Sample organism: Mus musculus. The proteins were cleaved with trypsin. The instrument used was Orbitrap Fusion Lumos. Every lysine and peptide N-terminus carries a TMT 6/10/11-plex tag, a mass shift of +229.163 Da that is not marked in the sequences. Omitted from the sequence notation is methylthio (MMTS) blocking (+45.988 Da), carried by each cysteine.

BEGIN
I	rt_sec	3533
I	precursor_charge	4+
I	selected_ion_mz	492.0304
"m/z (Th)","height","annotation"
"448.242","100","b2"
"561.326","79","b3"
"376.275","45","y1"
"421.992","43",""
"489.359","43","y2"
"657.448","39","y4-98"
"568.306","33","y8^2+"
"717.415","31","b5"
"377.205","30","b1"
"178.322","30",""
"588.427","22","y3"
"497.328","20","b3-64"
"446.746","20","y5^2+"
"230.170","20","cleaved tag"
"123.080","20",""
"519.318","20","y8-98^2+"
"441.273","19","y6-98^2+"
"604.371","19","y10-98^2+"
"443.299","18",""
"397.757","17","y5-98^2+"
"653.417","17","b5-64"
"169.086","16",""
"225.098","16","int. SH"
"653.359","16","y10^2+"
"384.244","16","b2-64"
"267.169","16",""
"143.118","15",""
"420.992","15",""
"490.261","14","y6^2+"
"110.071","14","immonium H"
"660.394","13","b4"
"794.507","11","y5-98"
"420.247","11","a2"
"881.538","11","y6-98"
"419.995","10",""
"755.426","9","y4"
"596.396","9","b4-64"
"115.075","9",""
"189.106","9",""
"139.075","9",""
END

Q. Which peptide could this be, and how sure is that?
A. M[+15.9949]ALVGLGVSHS[+79.9663]VLK - secure